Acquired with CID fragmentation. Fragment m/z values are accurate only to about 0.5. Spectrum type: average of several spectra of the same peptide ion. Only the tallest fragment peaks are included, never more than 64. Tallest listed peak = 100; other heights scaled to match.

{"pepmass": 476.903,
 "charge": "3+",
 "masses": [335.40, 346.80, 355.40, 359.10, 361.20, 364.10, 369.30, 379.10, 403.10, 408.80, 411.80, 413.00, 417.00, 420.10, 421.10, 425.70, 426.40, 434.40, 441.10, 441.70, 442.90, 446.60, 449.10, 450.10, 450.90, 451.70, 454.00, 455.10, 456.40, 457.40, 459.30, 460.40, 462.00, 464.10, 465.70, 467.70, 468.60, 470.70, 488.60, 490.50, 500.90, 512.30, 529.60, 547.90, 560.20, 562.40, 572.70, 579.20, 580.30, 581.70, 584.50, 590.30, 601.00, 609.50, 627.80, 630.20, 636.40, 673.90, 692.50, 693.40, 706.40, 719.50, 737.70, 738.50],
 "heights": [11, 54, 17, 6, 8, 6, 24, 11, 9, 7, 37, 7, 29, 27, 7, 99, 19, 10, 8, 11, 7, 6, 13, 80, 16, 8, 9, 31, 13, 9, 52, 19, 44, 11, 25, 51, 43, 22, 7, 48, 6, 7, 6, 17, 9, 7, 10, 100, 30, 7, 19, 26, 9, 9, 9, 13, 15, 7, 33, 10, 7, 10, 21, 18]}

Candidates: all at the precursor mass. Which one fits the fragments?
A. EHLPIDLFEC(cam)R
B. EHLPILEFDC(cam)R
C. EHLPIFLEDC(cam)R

Best fit: C

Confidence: secure
Marked peaks: y5++ (346.80), b6++ (369.30), y6++ (420.10), b7++ (425.70), y3 (450.10), b8++ (490.50), b9++ (547.90), y4 (579.20), y4 iso1 (580.30), y9++ (581.70), b5 (590.30), b10++ (627.80), y5 (692.50), y5 iso1 (693.40)